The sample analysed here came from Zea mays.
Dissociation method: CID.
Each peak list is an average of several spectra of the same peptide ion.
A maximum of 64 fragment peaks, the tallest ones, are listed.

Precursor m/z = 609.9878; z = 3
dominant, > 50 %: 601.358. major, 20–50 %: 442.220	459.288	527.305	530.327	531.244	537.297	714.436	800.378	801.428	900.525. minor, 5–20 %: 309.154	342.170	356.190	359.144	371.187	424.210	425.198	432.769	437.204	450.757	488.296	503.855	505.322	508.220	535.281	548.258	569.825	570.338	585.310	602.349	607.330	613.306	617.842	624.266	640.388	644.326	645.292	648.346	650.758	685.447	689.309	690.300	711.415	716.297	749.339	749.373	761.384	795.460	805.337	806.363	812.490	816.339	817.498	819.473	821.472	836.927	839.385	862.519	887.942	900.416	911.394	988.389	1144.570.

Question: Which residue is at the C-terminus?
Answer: K (lysine).

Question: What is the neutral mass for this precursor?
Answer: Subtract 1.00728 from the m/z and multiply the result by 3: 1826.942 Da.

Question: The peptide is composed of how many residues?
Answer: 16 residues in total.

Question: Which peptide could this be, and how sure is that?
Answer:
#1 ELQAIEDEWLAAAQLK (prob. 0.99)

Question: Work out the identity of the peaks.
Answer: y4 at 459.288 | y5 at 530.327 | y6 at 601.358 | y7 at 714.436 | y8 at 900.525 | y8^2 at 450.757 | y10 at 1144.570 | b3 at 371.187 | b4 at 442.220 | b4-18 at 424.210 | b4-17 at 425.198 | b5-18 at 537.297 | b8-17 at 911.394 | internal AAAQ at 342.170

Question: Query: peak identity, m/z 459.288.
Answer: The peak at m/z 459.288 is y4: the last 4 residues (AQLK), charge 1+.

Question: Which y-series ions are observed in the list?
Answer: y4, y5, y6, y7, y8 and y10.